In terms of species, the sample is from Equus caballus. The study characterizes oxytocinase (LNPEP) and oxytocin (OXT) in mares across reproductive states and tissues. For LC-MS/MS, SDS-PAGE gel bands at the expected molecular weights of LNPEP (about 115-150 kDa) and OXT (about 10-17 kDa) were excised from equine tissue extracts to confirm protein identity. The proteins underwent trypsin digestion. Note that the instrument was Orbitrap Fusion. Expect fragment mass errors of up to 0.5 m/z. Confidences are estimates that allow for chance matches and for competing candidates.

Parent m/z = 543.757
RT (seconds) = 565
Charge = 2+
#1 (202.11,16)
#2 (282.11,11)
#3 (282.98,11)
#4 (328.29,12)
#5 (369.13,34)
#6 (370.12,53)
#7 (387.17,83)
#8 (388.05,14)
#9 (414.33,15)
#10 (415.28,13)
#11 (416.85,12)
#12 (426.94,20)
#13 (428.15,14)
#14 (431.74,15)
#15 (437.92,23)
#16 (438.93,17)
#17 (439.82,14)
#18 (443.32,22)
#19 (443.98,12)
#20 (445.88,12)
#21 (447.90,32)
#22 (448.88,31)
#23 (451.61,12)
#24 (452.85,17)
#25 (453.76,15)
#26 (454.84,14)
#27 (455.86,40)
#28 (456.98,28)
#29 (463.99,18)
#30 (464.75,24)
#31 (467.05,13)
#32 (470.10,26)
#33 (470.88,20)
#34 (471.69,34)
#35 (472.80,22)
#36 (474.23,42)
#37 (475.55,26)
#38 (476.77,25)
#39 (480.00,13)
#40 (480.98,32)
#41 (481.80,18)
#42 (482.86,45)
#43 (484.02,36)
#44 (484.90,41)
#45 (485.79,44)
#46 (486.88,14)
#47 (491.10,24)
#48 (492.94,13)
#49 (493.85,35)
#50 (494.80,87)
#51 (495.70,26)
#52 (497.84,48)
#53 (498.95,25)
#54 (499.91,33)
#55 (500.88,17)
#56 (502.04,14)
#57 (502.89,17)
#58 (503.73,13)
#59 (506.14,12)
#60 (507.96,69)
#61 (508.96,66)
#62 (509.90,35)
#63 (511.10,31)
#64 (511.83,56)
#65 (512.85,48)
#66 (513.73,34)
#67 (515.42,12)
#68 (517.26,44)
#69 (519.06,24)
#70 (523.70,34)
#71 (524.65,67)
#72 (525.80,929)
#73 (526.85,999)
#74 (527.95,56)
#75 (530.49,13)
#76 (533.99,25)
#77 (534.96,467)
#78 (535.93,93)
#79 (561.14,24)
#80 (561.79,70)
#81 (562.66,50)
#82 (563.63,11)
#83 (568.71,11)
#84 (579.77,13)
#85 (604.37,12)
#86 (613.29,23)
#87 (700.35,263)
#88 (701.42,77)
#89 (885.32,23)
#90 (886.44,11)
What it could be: {"SNGQPEPETK": "99%"}
Mods: none | Formula: C44H71N13O19 | Precursor neutral mass: 1085.499 Da | Order not shown by the fragments: S1-Q4, P5-E6, P7-K10
Peak assignments:
369.13 → b4-H2O
370.12 → b4-NH3
387.17 → b4
388.05 → b4 isotope
474.23 → y4
534.96 → p-H2O++
613.29 → b6
700.35 → y6
701.42 → y6 isotope